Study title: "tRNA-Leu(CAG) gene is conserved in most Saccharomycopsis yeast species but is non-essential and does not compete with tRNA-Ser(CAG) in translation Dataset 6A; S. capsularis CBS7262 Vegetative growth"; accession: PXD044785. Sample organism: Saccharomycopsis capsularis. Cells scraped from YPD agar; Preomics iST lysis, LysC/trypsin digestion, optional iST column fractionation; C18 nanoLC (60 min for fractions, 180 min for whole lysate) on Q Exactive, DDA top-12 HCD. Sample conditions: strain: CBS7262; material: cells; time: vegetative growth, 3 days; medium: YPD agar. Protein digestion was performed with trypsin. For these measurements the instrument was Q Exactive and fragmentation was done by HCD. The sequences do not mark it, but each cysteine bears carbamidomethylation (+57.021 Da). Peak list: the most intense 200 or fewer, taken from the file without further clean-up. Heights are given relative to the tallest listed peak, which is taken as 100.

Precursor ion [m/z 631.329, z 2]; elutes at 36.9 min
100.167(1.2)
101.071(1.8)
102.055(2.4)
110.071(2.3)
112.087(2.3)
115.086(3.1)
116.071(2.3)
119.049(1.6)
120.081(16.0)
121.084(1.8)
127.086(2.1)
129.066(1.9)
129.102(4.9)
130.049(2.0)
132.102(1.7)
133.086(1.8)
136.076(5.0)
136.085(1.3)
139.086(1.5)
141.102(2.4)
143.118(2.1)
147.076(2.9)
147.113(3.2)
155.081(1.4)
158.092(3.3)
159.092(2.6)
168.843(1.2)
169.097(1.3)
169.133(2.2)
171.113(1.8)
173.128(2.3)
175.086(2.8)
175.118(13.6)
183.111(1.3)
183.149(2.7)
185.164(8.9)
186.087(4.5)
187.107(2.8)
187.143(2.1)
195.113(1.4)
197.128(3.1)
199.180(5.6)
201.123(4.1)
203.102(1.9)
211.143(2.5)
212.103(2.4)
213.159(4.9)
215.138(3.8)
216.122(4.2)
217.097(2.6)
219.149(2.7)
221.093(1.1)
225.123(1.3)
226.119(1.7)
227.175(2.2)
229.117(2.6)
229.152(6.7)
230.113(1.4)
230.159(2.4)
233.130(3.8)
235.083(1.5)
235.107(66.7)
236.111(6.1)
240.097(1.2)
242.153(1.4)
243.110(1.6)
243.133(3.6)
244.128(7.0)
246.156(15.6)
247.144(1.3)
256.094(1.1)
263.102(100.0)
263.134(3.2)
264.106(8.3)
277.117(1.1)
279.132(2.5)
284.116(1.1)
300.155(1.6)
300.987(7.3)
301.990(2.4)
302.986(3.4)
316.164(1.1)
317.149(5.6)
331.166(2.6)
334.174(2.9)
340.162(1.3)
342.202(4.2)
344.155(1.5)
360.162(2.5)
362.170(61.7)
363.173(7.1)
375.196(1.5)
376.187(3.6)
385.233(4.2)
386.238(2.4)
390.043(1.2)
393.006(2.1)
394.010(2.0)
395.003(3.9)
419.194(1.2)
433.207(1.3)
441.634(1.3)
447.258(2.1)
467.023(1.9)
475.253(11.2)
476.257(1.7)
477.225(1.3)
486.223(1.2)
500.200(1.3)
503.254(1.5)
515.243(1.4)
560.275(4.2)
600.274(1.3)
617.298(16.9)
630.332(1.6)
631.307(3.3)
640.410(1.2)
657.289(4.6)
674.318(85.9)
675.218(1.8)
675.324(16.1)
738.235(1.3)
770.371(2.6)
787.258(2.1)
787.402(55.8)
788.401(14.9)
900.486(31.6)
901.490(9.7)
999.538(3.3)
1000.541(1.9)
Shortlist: unknown